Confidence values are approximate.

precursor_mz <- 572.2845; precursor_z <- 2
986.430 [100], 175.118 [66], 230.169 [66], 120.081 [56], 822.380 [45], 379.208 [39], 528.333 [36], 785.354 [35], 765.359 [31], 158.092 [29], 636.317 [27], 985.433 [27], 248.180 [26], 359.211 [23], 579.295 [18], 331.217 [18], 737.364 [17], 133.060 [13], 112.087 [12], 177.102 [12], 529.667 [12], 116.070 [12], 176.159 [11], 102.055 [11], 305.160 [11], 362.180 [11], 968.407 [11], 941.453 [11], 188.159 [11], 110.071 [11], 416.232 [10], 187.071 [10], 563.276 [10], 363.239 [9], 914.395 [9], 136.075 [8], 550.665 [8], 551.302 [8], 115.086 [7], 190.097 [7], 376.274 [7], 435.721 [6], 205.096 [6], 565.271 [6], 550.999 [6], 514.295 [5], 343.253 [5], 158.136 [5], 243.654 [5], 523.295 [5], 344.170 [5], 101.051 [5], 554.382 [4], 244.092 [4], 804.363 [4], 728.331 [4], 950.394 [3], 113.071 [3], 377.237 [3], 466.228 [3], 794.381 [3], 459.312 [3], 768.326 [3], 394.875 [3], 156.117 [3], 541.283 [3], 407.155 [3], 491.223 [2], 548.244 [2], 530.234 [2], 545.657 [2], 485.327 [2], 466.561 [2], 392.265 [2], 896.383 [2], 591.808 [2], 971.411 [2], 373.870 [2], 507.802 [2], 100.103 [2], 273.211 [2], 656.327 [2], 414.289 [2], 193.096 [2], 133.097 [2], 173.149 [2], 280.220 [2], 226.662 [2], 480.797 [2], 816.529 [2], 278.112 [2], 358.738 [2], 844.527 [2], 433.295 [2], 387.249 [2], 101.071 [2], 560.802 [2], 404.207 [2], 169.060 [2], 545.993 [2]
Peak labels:
mz,ion
175.118,y(1) +R
379.208,y(3) +GF
565.271,y(5) +GE
728.331,y(6) +Y
785.354,y(7) +G
359.211,b(1) +[+229.1629]-E
416.232,b(2) +G
579.295,b(3) +Y
636.317,b(4) +G
765.359,b(5) +E
822.380,b(6) +G
158.092,y(1)-17
305.160,y(2)-17
362.180,y(3)-17
491.223,y(4)-17
548.244,y(5)-17
768.326,y(7)-17
804.363,b(6)-18
331.217,a(1)
551.302,a(3)
737.364,a(5)
794.381,a(6)
563.276,p-18^2
169.060,internal GE-18
177.102,internal GF-28
187.071,internal GE
205.096,internal GF
244.092,internal GEG
278.112,internal GYG
407.155,internal GYGE
102.055,imm(E)
112.087,imm(R-17)
120.081,imm(F)
136.075,imm(Y)
230.169,cleaved tag
Sequence: [+229.1629]-EGYGEGFR
P(correct): 99%
PTMs: a TMT 6/10/11-plex tag on the N-terminus
Formula: C48[13C]4H75N12[15N]O16
Theoretical neutral mass: 1142.5559 Da
Precursor error: -1.3 ppm
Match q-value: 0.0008
Protein match: small monomeric GTPase (NEMVEDRAFT_v1g234402, A7RS05)
Species: Nematostella vectensis
Precursor neutral mass: 1142.554 Da

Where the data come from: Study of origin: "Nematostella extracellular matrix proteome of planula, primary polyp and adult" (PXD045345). Source organism: Nematostella vectensis. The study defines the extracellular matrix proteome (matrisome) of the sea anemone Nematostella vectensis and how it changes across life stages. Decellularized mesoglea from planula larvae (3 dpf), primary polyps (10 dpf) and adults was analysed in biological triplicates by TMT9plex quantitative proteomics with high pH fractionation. Sample conditions: material: decellularized mesoglea (extracellular matrix). Proteins were cut into peptides with trypsin. Run on Q Exactive.